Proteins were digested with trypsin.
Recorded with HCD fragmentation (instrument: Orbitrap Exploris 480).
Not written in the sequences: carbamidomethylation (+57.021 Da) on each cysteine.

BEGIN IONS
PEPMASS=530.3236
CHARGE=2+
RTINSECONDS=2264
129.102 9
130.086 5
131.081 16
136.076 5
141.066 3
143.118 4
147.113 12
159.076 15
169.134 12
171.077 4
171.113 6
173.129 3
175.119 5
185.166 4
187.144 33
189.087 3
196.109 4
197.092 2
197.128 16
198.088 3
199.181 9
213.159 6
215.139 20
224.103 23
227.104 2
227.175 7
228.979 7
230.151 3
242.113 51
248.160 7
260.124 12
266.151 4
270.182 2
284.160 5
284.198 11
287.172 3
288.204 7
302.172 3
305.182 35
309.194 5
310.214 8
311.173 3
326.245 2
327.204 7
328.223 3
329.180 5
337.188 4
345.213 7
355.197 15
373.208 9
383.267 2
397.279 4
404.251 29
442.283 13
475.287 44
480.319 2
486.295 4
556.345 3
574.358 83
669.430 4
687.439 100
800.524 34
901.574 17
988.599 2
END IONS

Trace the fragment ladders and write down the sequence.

Precursor neutral mass is 1058.633 Da (m/z 530.3236, charge state 2+).

y ions, from the C-terminus, starting at water plus a proton (19.018):
y1 147.113: +128.095 = K
y2 248.160: +101.047 = T
y3 305.182: +57.022 = G
y4 404.251: +99.069 = V
y5 475.287: +71.036 = A
y6 574.358: +99.071 = V
y7 687.439: +113.081 = L/I
y8 800.524: +113.085 = L/I
y9 901.574: +101.050 = T
y10 988.599: +87.025 = S
Delta (MH+ - last y): 71.04 = A

b ladder (N-terminus first), start = proton (1.007):
b2 159.076: +158.069 = a gap that could be A + S, or G + T
b3 260.124: +101.048 = T
b4 373.208: +113.084 = L/I
b5 486.295: +113.087 = L/I

Assigned peptide ASTLIVAVGTK, theoretical mass 1058.634 Da. Caveat: nothing in these steps tells L from I.

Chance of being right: 0.99
Fragment annotation: [(147.113, "y(1)"), (248.160, "y(2)"), (305.182, "y(3)"), (404.251, "y(4)"), (475.287, "y(5)"), (574.358, "y(6)"), (687.439, "y(7)"), (800.524, "y(8)"), (901.574, "y(9)"), (988.599, "y(10)"), (159.076, "b(2)"), (260.124, "b(3)"), (373.208, "b(4)"), (486.295, "b(5)"), (129.102, "y(1)-H2O"), (130.086, "y(1)-NH3"), (230.151, "y(2)-H2O"), (287.172, "y(3)-H2O"), (556.345, "y(6)-H2O"), (669.430, "y(7)-H2O"), (442.283, "y(9)-H2O++"), (141.066, "b(2)-H2O"), (242.113, "b(3)-H2O"), (355.197, "b(4)-H2O"), (131.081, "a(2)"), (345.213, "a(4)"), (143.118, "int(VA-CO)"), (171.077, "int(ST-H2O)"), (171.113, "int(VA)"), (185.166, "int(IV-CO)"), (187.144, "int(TL-CO)"), (189.087, "int(ST)"), (197.128, "int(TL-H2O)"), (199.181, "int(LI-CO)"), (213.159, "int(IV)"), (215.139, "int(TL)"), (227.175, "int(LI)"), (270.182, "int(VAV)"), (284.160, "int(STL-H2O)"), (284.198, "int(IVA)"), (302.172, "int(STL)"), (310.214, "int(TLI-H2O)"), (326.245, "int(LIV)"), (327.204, "int(VAVG)"), (328.223, "int(TLI)"), (329.180, "int(AVGT)"), (383.267, "int(IVAV)"), (397.279, "int(LIVA)")]